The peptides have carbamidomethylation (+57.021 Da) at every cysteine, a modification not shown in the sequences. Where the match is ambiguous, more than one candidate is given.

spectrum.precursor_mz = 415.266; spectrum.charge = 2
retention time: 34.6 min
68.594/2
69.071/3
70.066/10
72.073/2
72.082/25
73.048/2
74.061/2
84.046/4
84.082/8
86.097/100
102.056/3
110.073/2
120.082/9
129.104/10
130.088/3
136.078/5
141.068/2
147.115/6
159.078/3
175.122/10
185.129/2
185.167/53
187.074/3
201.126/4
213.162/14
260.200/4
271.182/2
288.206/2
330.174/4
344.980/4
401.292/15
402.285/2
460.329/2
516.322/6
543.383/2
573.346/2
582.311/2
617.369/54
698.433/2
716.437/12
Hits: {"IVTDLIR": 0.99}
PTMs: none | Molecular formula: C37H68N10O11 | Calculated monoisotopic mass: 828.5069 Da | Explained intensity: 75% | Protein: Stress-70 protein, mitochondrial (HSPA9, P38646) | Location: 354-360 | Taxon: Homo sapiens | Observed mass: 828.517 Da
Interpreted peaks:
imm V: 72.082
imm T: 74.061
imm L/I: 86.097
y1: 175.122
a2: 185.167
internal VT: 201.126
b2: 213.162
y2-NH3: 271.182
y2: 288.206
y3: 401.292
y4: 516.322
y5: 617.369
y6-H2O: 698.433
y6: 716.437

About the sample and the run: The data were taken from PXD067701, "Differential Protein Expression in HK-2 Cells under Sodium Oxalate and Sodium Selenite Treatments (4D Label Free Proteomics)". The biological source of the sample is Homo sapiens. Recorded for this sample: strain: HK-2; material: cells. Digestion was done with trypsin. Instrument: Q Exactive; fragmentation: HCD.